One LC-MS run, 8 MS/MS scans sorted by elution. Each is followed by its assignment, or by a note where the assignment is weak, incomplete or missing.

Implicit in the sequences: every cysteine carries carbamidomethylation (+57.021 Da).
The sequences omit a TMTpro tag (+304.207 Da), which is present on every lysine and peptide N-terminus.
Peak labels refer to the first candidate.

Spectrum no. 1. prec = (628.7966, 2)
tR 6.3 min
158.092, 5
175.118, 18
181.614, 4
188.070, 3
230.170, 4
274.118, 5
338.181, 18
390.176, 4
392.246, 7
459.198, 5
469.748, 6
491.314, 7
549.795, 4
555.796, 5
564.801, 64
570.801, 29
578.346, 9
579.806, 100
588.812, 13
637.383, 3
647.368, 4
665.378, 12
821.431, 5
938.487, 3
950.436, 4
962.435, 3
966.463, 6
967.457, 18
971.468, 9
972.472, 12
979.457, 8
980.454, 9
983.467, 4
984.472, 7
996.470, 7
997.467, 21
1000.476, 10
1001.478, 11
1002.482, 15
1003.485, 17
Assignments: 175.118 -> y1+; 338.181 -> y2+; 392.246 -> b1+; 491.314 -> b2+; 578.346 -> b3+; 665.378 -> b4+; 158.092 -> y1-NH3+; 647.368 -> b4-H2O+; 821.431 -> b6-H3PO4+; 637.383 -> a4+; 579.806 -> prec-H3PO4++
Peptide candidates:
  SVSSSS[+79.9663]YR	leaning, 70%
  SVSSS[+79.9663]SYR	doubtful, 20%
  SVSS[+79.9663]SSYR	doubtful, 5%
The doubt is over which residue is modified.
Neutral mass: 1255.579 Da

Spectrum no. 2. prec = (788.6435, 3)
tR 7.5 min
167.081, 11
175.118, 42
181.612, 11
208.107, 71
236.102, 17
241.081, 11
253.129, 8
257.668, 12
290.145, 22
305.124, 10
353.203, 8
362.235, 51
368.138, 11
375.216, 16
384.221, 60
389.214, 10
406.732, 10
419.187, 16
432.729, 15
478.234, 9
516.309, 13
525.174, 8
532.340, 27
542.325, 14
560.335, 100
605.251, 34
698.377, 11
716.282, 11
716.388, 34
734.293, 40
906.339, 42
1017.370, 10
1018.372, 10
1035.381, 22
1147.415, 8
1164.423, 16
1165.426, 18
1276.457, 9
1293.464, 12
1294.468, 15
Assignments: 175.118 -> y1+; 290.145 -> y2+; 419.187 -> y3+; 605.251 -> y5+; 734.293 -> y6+; 906.339 -> y8+; 1035.381 -> y9+; 1164.423 -> y10+; 1293.464 -> y11+; 362.235 -> b1+; 560.335 -> b3+; 716.282 -> y6-H2O+; 1017.370 -> y9-H2O+; 542.325 -> b3-H2O+; 716.388 -> b5-H3PO4+; 532.340 -> a3+; 1018.372 -> y9-H2O+ isotope; 1165.426 -> y10+ isotope; 1294.468 -> y11+ isotope
Peptide candidates:
  GPTSS[+79.9663]PCEEEGDEGEEDR	leaning, 65%
  GPTS[+79.9663]SPCEEEGDEGEEDR	doubtful, 30%
The doubt is over which residue is modified.
Neutral mass: 2362.909 Da

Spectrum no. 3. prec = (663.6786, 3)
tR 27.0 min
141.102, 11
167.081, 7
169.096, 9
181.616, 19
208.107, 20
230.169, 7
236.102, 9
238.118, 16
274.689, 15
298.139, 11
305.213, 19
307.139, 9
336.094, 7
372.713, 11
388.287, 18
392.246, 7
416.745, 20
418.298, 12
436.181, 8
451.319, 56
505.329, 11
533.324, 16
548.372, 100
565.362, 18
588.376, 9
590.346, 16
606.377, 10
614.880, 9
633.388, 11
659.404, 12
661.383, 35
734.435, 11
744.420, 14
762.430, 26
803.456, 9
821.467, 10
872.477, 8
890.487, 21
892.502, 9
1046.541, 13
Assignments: 451.319 -> y1+; 548.372 -> y2+; 274.689 -> y2++; 418.298 -> b1+; 533.324 -> b2+; 590.346 -> b3+; 661.383 -> b4+; 762.430 -> b5+; 890.487 -> b6+; 659.404 -> y3-H2O+; 744.420 -> b5-H2O+; 872.477 -> b6-H2O+; 1046.541 -> b8-H3PO4+; 505.329 -> a2+; 633.388 -> a4+; 734.435 -> a5+; 141.102 -> int. PA-CO; 169.096 -> int. PA; 298.139 -> int. PAE; 336.094 -> int. S[+79.9663]PA; 305.213 -> tag ion
Peptide candidates:
  IDGATQSS[+79.9663]PAEPK	fairly confident, 85%
  IDGATQS[+79.9663]SPAEPK	doubtful, 15%
The doubt is over which residue is modified.
Precursor mass error: +1.4 ppm
Backbone bonds with an ion: 8 of 12
Neutral mass: 1988.014 Da
Residues whose order the peaks leave open: S7-E11

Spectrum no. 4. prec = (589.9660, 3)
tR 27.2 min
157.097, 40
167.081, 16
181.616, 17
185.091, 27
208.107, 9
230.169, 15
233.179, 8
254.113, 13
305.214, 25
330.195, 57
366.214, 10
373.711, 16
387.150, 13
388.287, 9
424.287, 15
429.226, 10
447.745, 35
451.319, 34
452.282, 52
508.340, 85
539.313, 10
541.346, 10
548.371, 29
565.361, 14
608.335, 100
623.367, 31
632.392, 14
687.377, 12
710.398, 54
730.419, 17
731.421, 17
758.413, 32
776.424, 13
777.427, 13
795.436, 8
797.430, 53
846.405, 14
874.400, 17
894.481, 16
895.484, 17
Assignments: 451.319 -> y1+; 508.340 -> y2+; 623.367 -> y3+; 710.398 -> y4+; 797.430 -> y5+; 894.481 -> y6+; 447.745 -> y6++; 452.282 -> b1+; 539.313 -> b2+; 874.400 -> b5+; 608.335 -> b3-H3PO4+; 776.424 -> b5-H3PO4+; 424.287 -> a1+; 846.405 -> a5+; 157.097 -> int. PS-CO; 167.081 -> int. PS-H2O; 185.091 -> int. PS; 387.150 -> int. PSSD; 305.214 -> tag ion; 895.484 -> y6+ isotope
Peptide candidates:
  FSS[+79.9663]PAPSSDGK	confident, 99%
Precursor mass error: +1.4 ppm
Backbone bonds with an ion: 8 of 10
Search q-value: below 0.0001
Neutral mass: 1766.876 Da
Residues whose order the peaks leave open: S3-A5

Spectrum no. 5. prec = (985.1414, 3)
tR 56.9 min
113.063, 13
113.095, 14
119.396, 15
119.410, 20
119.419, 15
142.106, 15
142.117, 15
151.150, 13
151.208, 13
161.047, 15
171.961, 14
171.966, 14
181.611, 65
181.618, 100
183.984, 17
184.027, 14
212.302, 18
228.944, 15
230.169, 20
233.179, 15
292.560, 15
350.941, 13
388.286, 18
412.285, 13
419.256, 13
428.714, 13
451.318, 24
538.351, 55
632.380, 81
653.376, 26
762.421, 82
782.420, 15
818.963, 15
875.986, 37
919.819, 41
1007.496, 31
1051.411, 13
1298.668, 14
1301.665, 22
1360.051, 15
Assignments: 451.318 -> y1+; 538.351 -> y2+; 653.376 -> y3+; 782.420 -> y4+; 419.256 -> b1+; 632.380 -> b6++; 762.421 -> b8++; 818.963 -> b9++; 875.986 -> b10++
Peptide candidates:
  NKPLSDMELNSS[+79.9663]S[+79.9663]EDSK	tentative, 50%
  NKPLSDMELNS[+79.9663]SS[+79.9663]EDSK	doubtful, 30%
  NKPLSDMELNS[+79.9663]S[+79.9663]SEDSK	doubtful, 15%
The doubt is over which residue is modified.
Neutral mass: 2952.402 Da

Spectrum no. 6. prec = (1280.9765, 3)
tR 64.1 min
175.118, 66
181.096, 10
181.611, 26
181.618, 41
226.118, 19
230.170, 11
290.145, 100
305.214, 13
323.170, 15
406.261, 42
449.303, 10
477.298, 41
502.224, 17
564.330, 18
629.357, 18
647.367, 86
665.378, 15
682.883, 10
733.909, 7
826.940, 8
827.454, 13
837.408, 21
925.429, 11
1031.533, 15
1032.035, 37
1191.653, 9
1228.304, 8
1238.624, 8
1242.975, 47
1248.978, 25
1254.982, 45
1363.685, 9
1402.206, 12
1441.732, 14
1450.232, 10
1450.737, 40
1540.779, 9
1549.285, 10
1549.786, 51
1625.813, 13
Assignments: 175.118 -> y1+; 290.145 -> y2+; 502.224 -> y4+; 682.883 -> y12++; 1031.533 -> y19++; 406.261 -> b1+; 477.298 -> b2+; 564.330 -> b3+; 665.378 -> b4+; 647.367 -> b4-H2O+; 925.429 -> b6-H2O+; 449.303 -> a2+; 226.118 -> int. PQ; 323.170 -> int. PPQ; 305.214 -> tag ion
Peptide candidates:
  TASTPT[+79.9663]PPQTGGGLEPQANGETPQVAVIVRPDDR	leaning, 80%
  TAST[+79.9663]PTPPQTGGGLEPQANGETPQVAVIVRPDDR	doubtful, 10%
The doubt is over which residue is modified.
Neutral mass: 3839.908 Da

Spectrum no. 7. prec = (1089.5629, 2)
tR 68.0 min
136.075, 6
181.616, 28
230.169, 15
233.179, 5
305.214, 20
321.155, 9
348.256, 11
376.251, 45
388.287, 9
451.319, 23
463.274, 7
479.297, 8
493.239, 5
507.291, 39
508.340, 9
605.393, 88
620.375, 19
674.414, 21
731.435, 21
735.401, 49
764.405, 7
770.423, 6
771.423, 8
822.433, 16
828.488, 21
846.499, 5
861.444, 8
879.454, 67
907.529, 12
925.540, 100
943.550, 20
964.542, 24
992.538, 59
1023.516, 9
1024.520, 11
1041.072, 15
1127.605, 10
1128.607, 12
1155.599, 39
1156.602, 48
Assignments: 451.319 -> y1+; 508.340 -> y2+; 605.393 -> y3+; 1023.516 -> y7+; 376.251 -> b1+; 507.291 -> b2+; 620.375 -> b3+; 735.401 -> b4+; 822.433 -> b5+; 879.454 -> b6+; 992.538 -> b7+; 1155.599 -> b8+; 674.414 -> y4-H3PO4+; 731.435 -> y5-H3PO4+; 828.488 -> y6-H3PO4+; 925.540 -> y7-H3PO4+; 463.274 -> y7-H3PO4++; 861.444 -> b6-H2O+; 348.256 -> a1+; 479.297 -> a2+; 964.542 -> a7+; 1127.605 -> a8+; 136.075 -> Imm-Y; 305.214 -> tag ion; 1024.520 -> y7+ isotope; 1128.607 -> a8+ isotope; 1156.602 -> b8+ isotope
Peptide candidates:
  AMLDSGIYPPGS[+79.9663]PGK	confident, 99%
Precursor mass error: +1.1 ppm
Backbone bonds with an ion: 11 of 14
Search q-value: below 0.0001
Neutral mass: 2177.111 Da
Residues whose order the peaks leave open: P9-S12

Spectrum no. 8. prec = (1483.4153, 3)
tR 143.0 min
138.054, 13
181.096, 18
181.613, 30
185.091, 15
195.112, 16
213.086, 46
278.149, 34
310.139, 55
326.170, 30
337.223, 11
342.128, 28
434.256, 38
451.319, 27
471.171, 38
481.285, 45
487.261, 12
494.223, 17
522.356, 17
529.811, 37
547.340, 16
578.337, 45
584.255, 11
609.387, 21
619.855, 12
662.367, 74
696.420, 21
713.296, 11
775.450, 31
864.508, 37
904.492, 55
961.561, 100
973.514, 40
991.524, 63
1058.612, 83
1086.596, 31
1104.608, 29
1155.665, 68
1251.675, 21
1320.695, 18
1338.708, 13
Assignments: 451.319 -> y1+; 522.356 -> y2+; 609.387 -> y3+; 696.420 -> y4+; 864.508 -> y6+; 961.561 -> y7+; 481.285 -> y7++; 1058.612 -> y8+; 529.811 -> y8++; 1155.665 -> y9+; 578.337 -> y9++; 434.256 -> b1+; 547.340 -> b2+; 662.367 -> b3+; 775.450 -> b4+; 904.492 -> b5+; 991.524 -> b6+; 1104.608 -> b7+; 1251.675 -> b8+; 1338.708 -> b9+; 619.855 -> y10-H2O++; 973.514 -> b6-H2O+; 1086.596 -> b7-H2O+; 1320.695 -> b9-H2O+; 185.091 -> int. PD-CO; 195.112 -> int. PP; 213.086 -> int. PD; 326.170 -> int. PDL; 342.128 -> int. PDE; 471.171 -> int. PDEE; 584.255 -> int. PDEEI; 713.296 -> int. PDEEIE
Peptide candidates:
  EIDLESIFSLNPDLVPDEEIEPS[+79.9663]PETPPPPASSAK	tentative, 50%
  EIDLESIFSLNPDLVPDEEIEPSPET[+79.9663]PPPPASSAK	tentative, 45%
The doubt is over which residue is modified.
Neutral mass: 4447.224 Da

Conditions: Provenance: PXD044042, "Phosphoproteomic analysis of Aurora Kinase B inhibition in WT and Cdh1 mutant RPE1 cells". The sample under study is from Homo sapiens. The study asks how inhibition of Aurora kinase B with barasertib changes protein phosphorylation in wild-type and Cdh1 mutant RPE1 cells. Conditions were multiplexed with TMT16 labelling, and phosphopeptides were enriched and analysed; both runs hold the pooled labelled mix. Experimental condition: strain: RPE1; material: cells; tmt mix: wild type and Cdh1 mutant, barasertib and untreated. Proteins were subjected to digestion with trypsin. Tandem mass spectra were obtained on Orbitrap Eclipse by means of HCD fragmentation.